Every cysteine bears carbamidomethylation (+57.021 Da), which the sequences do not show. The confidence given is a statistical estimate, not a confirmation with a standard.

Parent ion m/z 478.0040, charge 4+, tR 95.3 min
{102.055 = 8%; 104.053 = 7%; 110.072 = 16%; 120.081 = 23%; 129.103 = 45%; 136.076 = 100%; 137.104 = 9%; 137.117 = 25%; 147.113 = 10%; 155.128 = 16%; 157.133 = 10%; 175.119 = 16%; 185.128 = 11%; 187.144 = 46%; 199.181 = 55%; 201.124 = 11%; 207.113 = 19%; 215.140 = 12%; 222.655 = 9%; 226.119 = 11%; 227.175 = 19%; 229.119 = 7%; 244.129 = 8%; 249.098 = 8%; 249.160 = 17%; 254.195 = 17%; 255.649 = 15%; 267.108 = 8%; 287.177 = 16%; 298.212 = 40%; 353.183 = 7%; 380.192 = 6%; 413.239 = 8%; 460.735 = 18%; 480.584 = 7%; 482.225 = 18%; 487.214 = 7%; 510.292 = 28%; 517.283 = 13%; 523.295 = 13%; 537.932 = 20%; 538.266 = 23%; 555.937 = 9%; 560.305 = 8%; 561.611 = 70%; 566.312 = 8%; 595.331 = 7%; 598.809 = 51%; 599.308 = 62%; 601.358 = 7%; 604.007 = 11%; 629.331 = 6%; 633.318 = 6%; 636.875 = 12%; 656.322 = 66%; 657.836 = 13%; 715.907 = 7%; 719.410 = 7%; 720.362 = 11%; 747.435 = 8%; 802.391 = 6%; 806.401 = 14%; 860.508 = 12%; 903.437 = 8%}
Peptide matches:
1) ILAGDKN[Deamidated]YITMDELRR 0.99
Modified residues: deamidation on N7 | Elemental formula: C82H137N23O27S | Theoretical neutral mass: 1907.9775 Da | Explained intensity: 60% | Protein match: Alpha-actinin-1 (ACTN1, P12814) | Taxon: Homo sapiens | Precursor neutral mass: 1907.987 Da
Peak assignments:
{102.055 = 8% E immonium; 104.053 = 7% M immonium; 110.072 = 16% n/a; 120.081 = 23% n/a; 129.103 = 45% n/a; 136.076 = 100% Y immonium; 137.104 = 9% n/a; 137.117 = 25% n/a; 147.113 = 10% n/a; 155.128 = 16% n/a; 157.133 = 10% internal LA-CO; 175.119 = 16% y1; 185.128 = 11% internal LA; 187.144 = 46% internal IT-CO; 199.181 = 55% a2; 201.124 = 11% n/a; 207.113 = 19% n/a; 215.140 = 12% internal IT; 222.655 = 9% y3++; 226.119 = 11% n/a; 227.175 = 19% b2; 229.119 = 7% n/a; 244.129 = 8% internal DK; 249.098 = 8% n/a; 249.160 = 17% n/a; 254.195 = 17% n/a; 255.649 = 15% n/a; 267.108 = 8% n/a; 287.177 = 16% y4++; 298.212 = 40% b3; 353.183 = 7% n/a; 380.192 = 6% n/a; 413.239 = 8% n/a; 460.735 = 18% y7++; 480.584 = 7% y11+++; 482.225 = 18% n/a; 487.214 = 7% n/a; 510.292 = 28% n/a; 517.283 = 13% n/a; 523.295 = 13% n/a; 537.932 = 20% y13+++; 538.266 = 23% y13+++ isotope; 555.937 = 9% n/a; 560.305 = 8% n/a; 561.611 = 70% y14+++; 566.312 = 8% n/a; 595.331 = 7% n/a; 598.809 = 51% y9++; 599.308 = 62% y15+++; 601.358 = 7% n/a; 604.007 = 11% n/a; 629.331 = 6% n/a; 633.318 = 6% n/a; 636.875 = 12% n/a; 656.322 = 66% y10++; 657.836 = 13% n/a; 715.907 = 7% n/a; 719.410 = 7% n/a; 720.362 = 11% y11++; 747.435 = 8% n/a; 802.391 = 6% y6-NH3; 806.401 = 14% y13++; 860.508 = 12% n/a; 903.437 = 8% y7-NH3}

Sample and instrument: In terms of species, the sample is from Homo sapiens. Experimental condition: material: prostate tissue, FFPE radical prostatectomy; extract: whole cell protein extract, FASP digest; method: super-SILAC spike-in, SAX fractionation, Q Exactive. Protease used: trypsin. For these spectra the fragmentation method was HCD.